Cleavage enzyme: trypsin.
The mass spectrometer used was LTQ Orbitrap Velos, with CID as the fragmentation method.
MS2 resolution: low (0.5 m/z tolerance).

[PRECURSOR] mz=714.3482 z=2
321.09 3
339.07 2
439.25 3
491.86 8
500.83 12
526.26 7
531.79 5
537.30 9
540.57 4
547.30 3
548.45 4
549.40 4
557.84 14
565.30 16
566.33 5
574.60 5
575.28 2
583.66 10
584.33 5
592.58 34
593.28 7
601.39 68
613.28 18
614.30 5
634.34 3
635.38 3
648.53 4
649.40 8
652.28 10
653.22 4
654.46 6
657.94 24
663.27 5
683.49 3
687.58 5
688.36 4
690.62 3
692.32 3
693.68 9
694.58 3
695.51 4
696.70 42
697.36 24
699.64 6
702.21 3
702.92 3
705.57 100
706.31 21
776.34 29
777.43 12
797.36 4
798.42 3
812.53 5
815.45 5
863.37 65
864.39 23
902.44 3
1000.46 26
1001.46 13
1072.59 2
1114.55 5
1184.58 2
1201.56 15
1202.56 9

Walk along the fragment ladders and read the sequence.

For precursor m/z 714.3482 and charge 2+: neutral mass 1426.682 Da.

Reading from the C-terminal end, the y series starts at water plus a proton (19.018):
y? 439.25: +420.23 = an open gap
y? 526.26: +87.01 = S
y? 613.28: +87.02 = S
y? 776.34: +163.06 = Y
y? 863.37: +87.03 = S
y? 1000.46: +137.09 = H
y? 1114.55: +114.09 = N
y? 1201.56: +87.01 = S
Interval from the last y ion to the full peptide (MH+): 226.13 = a gap that may be E + P, or L/I + L/I (this step gives no order)

We read the b series from the N-terminus, starting from a proton (1.007):
b? 565.30: +564.29 = an open gap
b? 652.28: +86.98 = S
b? 815.45: +163.17 = Y
b? 902.44: +86.99 = S

From these steps alone: [gap 226.13]SNHSYSS[gap 420.23].

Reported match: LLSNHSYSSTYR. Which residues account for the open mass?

LL accounts for the 226.13 gap (calc. 226.168).
TYR accounts for the 420.23 gap (calc. 420.212).
Whole peptide: calculated 1426.684 Da, measured 1426.682.

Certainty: almost certain
Assigned peaks: {"parent-H2O++": 705.57, "y_10++": 601.39, "y_7+": 863.37, "y_6+": 776.34, "y_8+": 1000.46, "y_11++": 657.94, "y_7+ isotope": 864.39, "parent-NH3++": 706.31, "y_5+": 613.28, "b_5+": 565.30, "y_10+": 1201.56, "y_9++": 557.84, "y_8+ isotope": 1001.46, "y_8++": 500.83, "y_6+ isotope": 777.43, "b_6+": 652.28, "a_5+": 537.30, "y_10+ isotope": 1202.56, "y_8-H2O++": 491.86, "y_4+": 526.26, "b_7+": 815.45, "y_5+ isotope": 614.30, "y_9+": 1114.55, "b_5+ isotope": 566.33, "b_7-H2O+": 797.36, "b_6+ isotope": 653.22, "b_6-H2O+": 634.34, "b_8+": 902.44, "y_2-NH3+": 321.09, "b_5-H2O+": 547.30, "y_3+": 439.25, "b_10-H2O+": 1072.59, "y_10-NH3+": 1184.58}